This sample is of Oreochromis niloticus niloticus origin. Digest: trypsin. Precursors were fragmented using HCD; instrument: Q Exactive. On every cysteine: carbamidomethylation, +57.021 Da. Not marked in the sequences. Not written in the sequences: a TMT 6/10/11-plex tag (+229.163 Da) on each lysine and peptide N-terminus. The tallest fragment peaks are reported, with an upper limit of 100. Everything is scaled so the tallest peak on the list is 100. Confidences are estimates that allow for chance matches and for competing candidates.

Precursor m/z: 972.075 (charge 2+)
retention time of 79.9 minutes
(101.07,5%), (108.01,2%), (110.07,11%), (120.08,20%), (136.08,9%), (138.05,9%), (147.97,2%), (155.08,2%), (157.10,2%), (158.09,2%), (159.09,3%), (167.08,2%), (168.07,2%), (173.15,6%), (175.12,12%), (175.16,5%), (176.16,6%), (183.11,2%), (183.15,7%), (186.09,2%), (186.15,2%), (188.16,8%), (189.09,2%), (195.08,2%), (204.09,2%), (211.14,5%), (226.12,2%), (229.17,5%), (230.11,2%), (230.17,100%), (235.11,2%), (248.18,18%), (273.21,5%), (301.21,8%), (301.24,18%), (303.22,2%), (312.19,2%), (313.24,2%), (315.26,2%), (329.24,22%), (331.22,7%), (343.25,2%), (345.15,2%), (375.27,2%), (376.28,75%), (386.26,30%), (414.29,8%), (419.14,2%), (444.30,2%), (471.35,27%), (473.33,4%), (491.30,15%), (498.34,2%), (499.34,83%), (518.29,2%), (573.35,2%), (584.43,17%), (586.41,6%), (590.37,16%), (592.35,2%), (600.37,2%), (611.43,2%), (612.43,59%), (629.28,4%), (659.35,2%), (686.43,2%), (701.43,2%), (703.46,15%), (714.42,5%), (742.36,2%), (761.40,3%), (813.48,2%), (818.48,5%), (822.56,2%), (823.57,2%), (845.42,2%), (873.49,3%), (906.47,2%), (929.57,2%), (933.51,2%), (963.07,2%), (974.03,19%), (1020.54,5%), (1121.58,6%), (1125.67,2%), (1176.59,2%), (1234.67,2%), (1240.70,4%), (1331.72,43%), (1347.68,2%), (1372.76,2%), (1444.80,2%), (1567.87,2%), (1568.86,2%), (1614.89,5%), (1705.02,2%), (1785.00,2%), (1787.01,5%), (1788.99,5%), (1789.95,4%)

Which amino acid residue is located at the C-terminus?
Lysine (K)

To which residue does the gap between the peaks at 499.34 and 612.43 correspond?
The residue mass of leucine or isoleucine (L/I) is 113.08, which matches the gap of 113.09.

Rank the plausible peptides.
VGLIPLTSDDIVDK
Estimated confidence: 99%

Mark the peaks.
| m/z | ion |
|---|---|
| 376.28 | y1 +K |
| 491.30 | y2 +D |
| 590.37 | y3 +V |
| 703.46 | y4 +I |
| 818.48 | y5 +D |
| 933.51 | y6 +D |
| 1020.54 | y7 +S |
| 1121.58 | y8 +T |
| 1234.67 | y9 +L |
| 1331.72 | y10 +P |
| 1444.80 | y11 +I |
| 329.24 | b1 +V |
| 386.26 | b2 +G |
| 499.34 | b3 +L |
| 612.43 | b4 +I |
| 822.56 | b6 +PL |
| 1125.67 | b9 +TSD |
| 1240.70 | b10 +D |
| 1567.87 | b13 +IVD |
| 573.35 | y3-NH3 |
| 686.43 | y4-NH3 |
| 301.24 | a1 |
| 471.35 | a3 |
| 584.43 | a4 |
| 963.07 | prec-H2O 2+ |
| 183.15 | internal IP-CO |
| 189.09 | internal TS |
| 211.14 | internal IP |
| 312.19 | internal PLT |
| 419.14 | internal TSDD |
| 629.28 | internal PLTSDD |
| 230.17 | tag ion |
| 823.57 | b6 13C |
| 1568.86 | b13 13C |

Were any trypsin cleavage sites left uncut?
None were missed.

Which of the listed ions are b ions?
b1, b2, b3, b4, b6, b9, b10 and b13.